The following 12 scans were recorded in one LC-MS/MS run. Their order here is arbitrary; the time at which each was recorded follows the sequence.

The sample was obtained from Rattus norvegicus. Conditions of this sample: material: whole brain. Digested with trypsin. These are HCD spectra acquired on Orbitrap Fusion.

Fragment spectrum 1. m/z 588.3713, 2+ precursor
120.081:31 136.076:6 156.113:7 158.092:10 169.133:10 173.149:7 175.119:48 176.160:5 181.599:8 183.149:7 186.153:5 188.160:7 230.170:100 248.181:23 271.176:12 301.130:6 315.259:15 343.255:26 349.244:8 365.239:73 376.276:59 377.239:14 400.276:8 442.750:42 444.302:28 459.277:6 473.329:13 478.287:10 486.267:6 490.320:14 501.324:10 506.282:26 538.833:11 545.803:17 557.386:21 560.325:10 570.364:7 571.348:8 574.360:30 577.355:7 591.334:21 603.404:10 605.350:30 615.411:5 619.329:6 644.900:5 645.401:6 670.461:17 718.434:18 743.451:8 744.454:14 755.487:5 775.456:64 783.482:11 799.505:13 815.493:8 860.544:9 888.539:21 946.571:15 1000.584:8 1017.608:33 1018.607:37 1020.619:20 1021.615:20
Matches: {"(+229.16)-FEVLGLLR": 0.99}
Matched peaks:
120.081: Imm-F
158.092: y1-NH3
175.119: y1
230.170: intact tag
271.176: y2-NH3
349.244: a1
377.239: b1
478.287: a2
506.282: b2
577.355: a3
605.350: b3
670.461: y6
718.434: b4
775.456: b5
799.505: y7
860.544: a6
888.539: b6
Probably mixed in: (+229.16)-GTLIEAFPVLGGK(+229.16) [z=3] - y1 376.276, y3 490.320, b3 501.324, y4 603.404, b5 743.451
Recorded at 55.6 min

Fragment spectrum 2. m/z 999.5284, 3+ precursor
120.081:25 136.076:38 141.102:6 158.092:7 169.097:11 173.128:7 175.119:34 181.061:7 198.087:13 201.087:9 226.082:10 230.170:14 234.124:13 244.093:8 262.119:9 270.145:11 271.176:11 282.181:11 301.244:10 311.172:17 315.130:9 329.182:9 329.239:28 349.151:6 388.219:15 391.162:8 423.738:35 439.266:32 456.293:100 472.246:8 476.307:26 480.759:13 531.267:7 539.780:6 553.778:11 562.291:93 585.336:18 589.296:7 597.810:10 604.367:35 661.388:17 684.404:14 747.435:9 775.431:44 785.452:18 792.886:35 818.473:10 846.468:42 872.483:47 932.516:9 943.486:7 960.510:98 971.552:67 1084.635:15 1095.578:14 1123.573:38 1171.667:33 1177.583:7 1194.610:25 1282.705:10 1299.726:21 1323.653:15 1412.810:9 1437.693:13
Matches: {"(+229.16)-VFQGNANYAENFIQSIVSTVEPALR": 0.99}
Matched peaks:
120.081: Imm-F
136.076: Imm-Y
141.102: internal PA-CO
158.092: y1-NH3
169.097: internal PA
175.119: y1
201.087: internal AE
226.082: internal EN-H2O
230.170: intact tag
234.124: internal NF-CO
244.093: internal EN
262.119: internal NF
271.176: y2-NH3
282.181: internal PAL
301.244: a1
311.172: internal IQS-H2O
315.130: internal AEN
329.182: internal IQS
329.239: b1
349.151: internal ANY
391.162: internal ENF
439.266: y4-NH3
456.293: y4
476.307: b2
585.336: y5
604.367: b3
661.388: b4
684.404: y6
747.435: a5
775.431: b5
785.452: y7
818.473: a6
846.468: b6
872.483: y8
932.516: a7
943.486: b7-NH3
960.510: b7
971.552: y9
1084.635: y10
1095.578: a8
1123.573: b8
1171.667: y11
1177.583: b9-NH3
1194.610: b9
1282.705: y12-NH3
1299.726: y12
1323.653: b10
1412.810: y13
1437.693: b11
Recorded at 66.4 min

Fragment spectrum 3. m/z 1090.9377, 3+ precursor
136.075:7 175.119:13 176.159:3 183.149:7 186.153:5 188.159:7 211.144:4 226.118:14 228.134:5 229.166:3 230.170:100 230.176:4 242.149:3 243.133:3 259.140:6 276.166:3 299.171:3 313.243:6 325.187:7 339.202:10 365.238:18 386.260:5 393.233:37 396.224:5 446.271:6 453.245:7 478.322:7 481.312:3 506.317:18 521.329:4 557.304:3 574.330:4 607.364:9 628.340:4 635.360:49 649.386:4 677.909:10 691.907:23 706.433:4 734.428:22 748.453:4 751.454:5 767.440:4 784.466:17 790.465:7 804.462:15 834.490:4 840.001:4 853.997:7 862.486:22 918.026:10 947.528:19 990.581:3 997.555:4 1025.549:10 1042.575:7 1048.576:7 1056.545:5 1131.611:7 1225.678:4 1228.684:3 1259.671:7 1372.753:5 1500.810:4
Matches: {"(+229.16)-YLEVQYK(+229.16)PQVQIQM(+15.99)TYPLQGLTR": 0.99}
Matched peaks:
136.075: Imm-Y
175.119: y1
183.149: internal PL-CO
211.144: internal PL
226.118: internal PQ
228.134: internal VQ
230.170: intact tag
242.149: internal QI
243.133: internal LE
259.140: y2-NH3
276.166: y2
299.171: internal LQG
325.187: internal PQV
339.202: internal PLQ
365.238: a1
393.233: b1
396.224: internal PLQG
446.271: y4
453.245: internal PQVQ
478.322: a2
506.317: b2
521.329: internal YK(+229.16)
557.304: y5-NH3
574.330: y5
607.364: a3
635.360: b3
649.386: internal QYK(+229.16)
691.907: b7++
706.433: a4
734.428: b4
748.453: internal VQYK(+229.16)
767.440: y7-NH3
784.466: y7
804.462: b9++
834.490: a5
853.997: b10++
862.486: b5
918.026: b11++
947.528: y8
997.555: a6
1025.549: b6
1048.576: y9
1131.611: y10-CH4SO
1259.671: y11-CH4SO
1372.753: y12-CH4SO
1500.810: y13-CH4SO
Recorded at 49.0 min

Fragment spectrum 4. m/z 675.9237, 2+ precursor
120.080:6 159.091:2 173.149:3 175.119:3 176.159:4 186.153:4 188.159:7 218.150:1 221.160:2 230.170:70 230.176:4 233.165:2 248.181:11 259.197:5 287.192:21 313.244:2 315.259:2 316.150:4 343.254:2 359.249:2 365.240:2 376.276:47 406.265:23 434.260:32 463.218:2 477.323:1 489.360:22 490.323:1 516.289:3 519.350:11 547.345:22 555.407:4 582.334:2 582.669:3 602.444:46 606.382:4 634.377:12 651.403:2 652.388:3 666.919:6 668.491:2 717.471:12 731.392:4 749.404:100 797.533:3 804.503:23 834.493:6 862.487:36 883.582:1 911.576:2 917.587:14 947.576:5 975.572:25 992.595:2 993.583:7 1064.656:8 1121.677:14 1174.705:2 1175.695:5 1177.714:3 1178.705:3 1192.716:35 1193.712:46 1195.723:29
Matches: {"(+229.16)-GFLSDLLK(+229.16)": 0.99}
Matched peaks:
120.080: Imm-F
230.170: intact tag
259.197: a1
287.192: b1
316.150: internal LSD
359.249: y1-NH3
376.276: y1
406.265: a2
434.260: b2
463.218: internal FLSD
489.360: y2
519.350: a3
547.345: b3
602.444: y3
606.382: a4
634.377: b4
666.919: p-H2O++
717.471: y4
731.392: b5-H2O
749.404: b5
804.503: y5
834.493: a6
862.487: b6
917.587: y6
947.576: a7
975.572: b7
1064.656: y7
Recorded at 54.8 min

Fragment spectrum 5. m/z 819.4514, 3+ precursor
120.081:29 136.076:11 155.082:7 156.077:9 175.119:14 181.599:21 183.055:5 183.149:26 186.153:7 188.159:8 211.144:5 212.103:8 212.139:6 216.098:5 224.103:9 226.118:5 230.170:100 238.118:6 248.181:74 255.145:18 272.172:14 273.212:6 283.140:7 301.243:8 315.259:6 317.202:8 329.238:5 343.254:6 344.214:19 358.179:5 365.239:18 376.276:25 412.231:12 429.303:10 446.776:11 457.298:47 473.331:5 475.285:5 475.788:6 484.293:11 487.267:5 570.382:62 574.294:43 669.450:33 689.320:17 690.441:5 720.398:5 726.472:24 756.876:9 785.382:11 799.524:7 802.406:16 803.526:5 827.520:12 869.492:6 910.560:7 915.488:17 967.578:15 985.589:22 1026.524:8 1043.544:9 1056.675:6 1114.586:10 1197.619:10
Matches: {"(+229.16)-NILVGTTGPIM(+15.99)AQLLDSNTPR": 0.99}
Matched peaks:
155.082: internal GP
175.119: y1
183.149: internal PI-CO
211.144: internal PI
216.098: internal NT
230.170: intact tag
255.145: y2-NH3
272.172: y2
344.214: b1
358.179: internal PIM(+15.99)
429.303: a2
457.298: b2
487.267: y4
570.382: b3
574.294: y5
669.450: b4
689.320: y6
726.472: b5
785.382: y7-NH3
799.524: a6
802.406: y7
827.520: b6
910.560: b7-H2O
915.488: y8
967.578: b8-H2O
985.589: b8
1026.524: y9-NH3
1043.544: y9
1114.586: y10
1197.619: y11-CH4SO
Recorded at 50.1 min

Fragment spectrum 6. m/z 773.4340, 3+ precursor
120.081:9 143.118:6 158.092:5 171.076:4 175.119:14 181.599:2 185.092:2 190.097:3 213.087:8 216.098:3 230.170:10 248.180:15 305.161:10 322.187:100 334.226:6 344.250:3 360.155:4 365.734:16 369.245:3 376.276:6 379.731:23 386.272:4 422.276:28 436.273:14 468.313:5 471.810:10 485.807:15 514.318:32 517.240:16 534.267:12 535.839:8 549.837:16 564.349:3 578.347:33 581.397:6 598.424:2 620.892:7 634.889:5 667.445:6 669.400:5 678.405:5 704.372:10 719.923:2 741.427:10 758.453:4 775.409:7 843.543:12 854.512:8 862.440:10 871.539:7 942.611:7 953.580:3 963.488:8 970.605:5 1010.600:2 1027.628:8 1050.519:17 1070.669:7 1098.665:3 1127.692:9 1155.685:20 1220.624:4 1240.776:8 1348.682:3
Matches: {"(+229.16)-RVIC(+57.02)LVGAGISTSAGIPDFR": 0.99}
Matched peaks:
120.081: Imm-F
158.092: y1-NH3
175.119: y1
185.092: internal PD-CO
213.087: internal PD
216.098: internal SAG
230.170: intact tag
305.161: y2-NH3
322.187: y2
360.155: internal PDF
379.731: b4++
386.272: b1
436.273: b5++
468.313: b2-NH3
485.807: b6++
514.318: b7++
517.240: y4-NH3
534.267: y4
549.837: b8++
578.347: b9++
581.397: b3-NH3
598.424: b3
634.889: b10++
669.400: b11-H2O++
678.405: b11++
704.372: y6
719.923: b12-H2O++
741.427: b4-NH3
758.453: b4
775.409: y7
843.543: a5
854.512: b5-NH3
862.440: y8
871.539: b5
942.611: a6
953.580: b6-NH3
963.488: y9
970.605: b6
1010.600: b7-NH3
1027.628: b7
1050.519: y10
1070.669: a8
1098.665: b8
1127.692: a9
1155.685: b9
1220.624: y12
1348.682: y14
Recorded at 48.2 min

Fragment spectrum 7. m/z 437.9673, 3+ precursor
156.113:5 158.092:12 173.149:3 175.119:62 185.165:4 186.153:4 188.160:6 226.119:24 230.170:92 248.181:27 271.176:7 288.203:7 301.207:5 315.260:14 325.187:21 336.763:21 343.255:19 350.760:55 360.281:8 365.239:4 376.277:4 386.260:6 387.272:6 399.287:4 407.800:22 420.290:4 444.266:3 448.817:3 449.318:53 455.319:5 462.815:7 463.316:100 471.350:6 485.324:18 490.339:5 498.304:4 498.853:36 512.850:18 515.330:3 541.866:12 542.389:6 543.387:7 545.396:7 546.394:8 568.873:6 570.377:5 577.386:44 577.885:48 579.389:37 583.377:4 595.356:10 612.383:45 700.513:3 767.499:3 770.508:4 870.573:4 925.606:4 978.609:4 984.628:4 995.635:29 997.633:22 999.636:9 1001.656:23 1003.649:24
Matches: {"(+229.16)-LK(+229.16)PQVIR": 0.99}
Matched peaks:
158.092: y1-NH3
175.119: y1
230.170: intact tag
271.176: y2-NH3
288.203: y2
315.260: a1
325.187: internal PQV
343.255: b1
350.760: b2++
387.272: y3
399.287: b3++
463.316: b4++
485.324: y6++
498.304: y4-NH3
512.850: b5++
515.330: y4
583.377: internal K(+229.16)PQ
595.356: y5-NH3
612.383: y5
700.513: b2
Recorded at 21.6 min

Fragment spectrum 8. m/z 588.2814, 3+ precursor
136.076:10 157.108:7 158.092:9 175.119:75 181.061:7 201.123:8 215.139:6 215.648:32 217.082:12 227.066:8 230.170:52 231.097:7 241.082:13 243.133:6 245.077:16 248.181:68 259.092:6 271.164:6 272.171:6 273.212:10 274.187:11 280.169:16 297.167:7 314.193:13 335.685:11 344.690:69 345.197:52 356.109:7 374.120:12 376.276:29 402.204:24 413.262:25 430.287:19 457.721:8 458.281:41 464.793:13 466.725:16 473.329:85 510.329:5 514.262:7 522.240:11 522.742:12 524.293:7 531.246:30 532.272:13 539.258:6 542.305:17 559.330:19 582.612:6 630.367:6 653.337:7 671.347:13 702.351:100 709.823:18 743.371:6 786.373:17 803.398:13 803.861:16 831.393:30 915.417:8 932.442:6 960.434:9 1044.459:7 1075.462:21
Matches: {"(+229.16)-DLEDEEDEEVRR": 0.99}
Matched peaks:
157.108: y1-H2O
158.092: y1-NH3
175.119: y1
215.139: internal LE-CO
215.648: y3++
217.082: internal ED-CO
227.066: internal ED-H2O
230.170: intact tag
231.097: internal EE-CO
241.082: internal EE-H2O
243.133: internal LE
245.077: internal ED
259.092: internal EE
271.164: y4-H2O++
280.169: y4++
314.193: y2-NH3
335.685: y5-H2O++
344.690: y5++
345.197: b1
356.109: internal EDE-H2O
374.120: internal EDE
402.204: y6++
413.262: y3-NH3
430.287: y3
457.721: y7-H2O++
458.281: b2
466.725: y7++
514.262: internal EEVR
522.240: y8-H2O++
522.742: y8-H2O++ isotope
531.246: y8++
542.305: y4-NH3
559.330: y4
582.612: p-NH3+++
671.347: y5-NH3
702.351: b4
709.823: y11++
786.373: y6-NH3
803.398: y6
831.393: b5
915.417: y7-NH3
932.442: y7
960.434: b6
1044.459: y8-NH3
1075.462: b7
Recorded at 20.2 min

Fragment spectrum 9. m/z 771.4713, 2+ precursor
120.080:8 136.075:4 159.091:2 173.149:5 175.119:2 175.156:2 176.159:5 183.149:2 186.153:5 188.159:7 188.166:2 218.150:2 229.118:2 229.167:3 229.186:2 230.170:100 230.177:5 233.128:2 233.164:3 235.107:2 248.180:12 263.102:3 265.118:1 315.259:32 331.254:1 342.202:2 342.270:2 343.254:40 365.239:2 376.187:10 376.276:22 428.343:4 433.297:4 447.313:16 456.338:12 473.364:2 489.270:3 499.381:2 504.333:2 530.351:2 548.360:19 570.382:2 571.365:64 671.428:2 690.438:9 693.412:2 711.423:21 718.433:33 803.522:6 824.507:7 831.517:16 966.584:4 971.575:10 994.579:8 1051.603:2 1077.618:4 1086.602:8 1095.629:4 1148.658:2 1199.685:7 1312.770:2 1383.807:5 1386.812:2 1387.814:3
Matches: {"(+229.16)-IIDFIYTAK(+229.16)": 0.99}
Matched peaks:
120.080: Imm-F
136.075: Imm-Y
229.118: internal ID
230.170: intact tag
235.107: internal DF-CO
263.102: internal DF
265.118: internal YT
315.259: a1
343.254: b1
376.187: internal IDF
376.276: y1
428.343: a2
447.313: y2
456.338: b2
489.270: internal IDFI
530.351: y3-H2O
548.360: y3
571.365: b3
690.438: a4
693.412: y4-H2O
711.423: y4
718.433: b4
803.522: a5
824.507: y5
831.517: b5
966.584: a6
971.575: y6
994.579: b6
1077.618: b7-H2O
1086.602: y7
1095.629: b7
1148.658: b8-H2O
1199.685: y8
Recorded at 55.9 min

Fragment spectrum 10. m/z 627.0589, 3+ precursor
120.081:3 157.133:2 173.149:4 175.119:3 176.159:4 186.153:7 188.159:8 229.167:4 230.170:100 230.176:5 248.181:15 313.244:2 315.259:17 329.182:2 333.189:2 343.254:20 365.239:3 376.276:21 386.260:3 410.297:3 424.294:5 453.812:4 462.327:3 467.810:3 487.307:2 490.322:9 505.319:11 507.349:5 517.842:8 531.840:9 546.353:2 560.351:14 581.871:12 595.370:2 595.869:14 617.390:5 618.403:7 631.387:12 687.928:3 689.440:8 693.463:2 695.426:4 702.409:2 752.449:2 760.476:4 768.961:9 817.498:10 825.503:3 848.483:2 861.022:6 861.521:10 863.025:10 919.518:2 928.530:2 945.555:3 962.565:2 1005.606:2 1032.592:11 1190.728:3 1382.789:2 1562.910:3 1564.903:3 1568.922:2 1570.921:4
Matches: {"(+229.16)-IFK(+229.16)SQGAALEK(+229.16)": 0.99}
Matched peaks:
120.081: Imm-F
230.170: intact tag
315.259: a1
343.254: b1
376.276: y1
424.294: b3++
462.327: a2
467.810: b4++
487.307: y2-H2O
490.322: b2
505.319: y2
531.840: b5++
560.351: b6++
595.869: b7++
618.403: y3
631.387: b8++
687.928: b9++
689.440: y4
695.426: y9++
752.449: b10++
760.476: y5
768.961: y10++
817.498: y6
928.530: y7-NH3
945.555: y7
1032.592: y8
1190.728: b7
Recorded at 30.8 min

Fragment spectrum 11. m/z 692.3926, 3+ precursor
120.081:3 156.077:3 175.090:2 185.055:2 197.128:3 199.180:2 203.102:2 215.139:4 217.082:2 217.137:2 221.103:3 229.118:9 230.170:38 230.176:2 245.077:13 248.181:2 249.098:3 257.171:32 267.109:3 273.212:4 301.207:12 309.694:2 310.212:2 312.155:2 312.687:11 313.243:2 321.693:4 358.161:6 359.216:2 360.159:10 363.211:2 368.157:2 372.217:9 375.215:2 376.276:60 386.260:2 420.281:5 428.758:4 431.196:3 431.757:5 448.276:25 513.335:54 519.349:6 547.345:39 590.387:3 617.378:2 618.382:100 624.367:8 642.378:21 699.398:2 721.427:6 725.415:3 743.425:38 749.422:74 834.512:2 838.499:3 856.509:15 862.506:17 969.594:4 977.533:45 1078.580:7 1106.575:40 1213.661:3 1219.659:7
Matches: {"(+229.16)-AFVAMLDELLTEHK(+229.16)": 0.99}
Matched peaks:
120.081: Imm-F
197.128: internal LT-H2O
215.139: internal LT
217.082: internal DE-CO
229.118: internal LD
230.170: intact tag
245.077: internal DE
249.098: internal EH-H2O
257.171: y2++
267.109: internal EH
273.212: a1
301.207: b1
312.687: y3-H2O++
321.693: y3++
358.161: internal LDE
360.159: internal MLD
363.211: y4-H2O++
368.157: internal TEH
372.217: y4++
376.276: y1
420.281: a2
428.758: y5++
431.196: internal AMLD
448.276: b2
513.335: y2
519.349: a3
547.345: b3
590.387: a4
618.382: b4
624.367: y3-H2O
642.378: y3
721.427: a5
725.415: y4-H2O
743.425: y4
749.422: b5
834.512: a6
838.499: y5-H2O
856.509: y5
862.506: b6
969.594: y6
977.533: b7
1078.580: a8
1106.575: b8
1213.661: y8
1219.659: b9
Recorded at 64.3 min

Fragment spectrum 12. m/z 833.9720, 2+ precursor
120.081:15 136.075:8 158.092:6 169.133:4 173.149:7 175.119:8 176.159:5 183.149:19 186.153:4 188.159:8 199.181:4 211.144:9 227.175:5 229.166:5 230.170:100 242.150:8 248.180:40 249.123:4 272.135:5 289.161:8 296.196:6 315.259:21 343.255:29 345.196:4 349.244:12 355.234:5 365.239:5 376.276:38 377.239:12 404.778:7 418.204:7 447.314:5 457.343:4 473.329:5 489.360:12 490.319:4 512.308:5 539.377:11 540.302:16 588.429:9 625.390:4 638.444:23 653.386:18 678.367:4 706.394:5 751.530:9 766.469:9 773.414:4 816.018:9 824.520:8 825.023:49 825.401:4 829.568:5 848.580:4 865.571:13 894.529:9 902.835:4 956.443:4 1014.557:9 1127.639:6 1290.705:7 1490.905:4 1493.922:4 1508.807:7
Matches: {"(+229.16)-FYIIQLLEEGGR": 0.99}
Matched peaks:
120.081: Imm-F
136.075: Imm-Y
158.092: y1-NH3
175.119: y1
230.170: intact tag
272.135: y3-NH3
289.161: y3
349.244: a1
355.234: internal IIQ
377.239: b1
418.204: y4
512.308: a2
540.302: b2
625.390: a3
653.386: b3
766.469: b4
773.414: y7
894.529: b5
1014.557: y9
1127.639: y10
1290.705: y11
Recorded at 63.8 min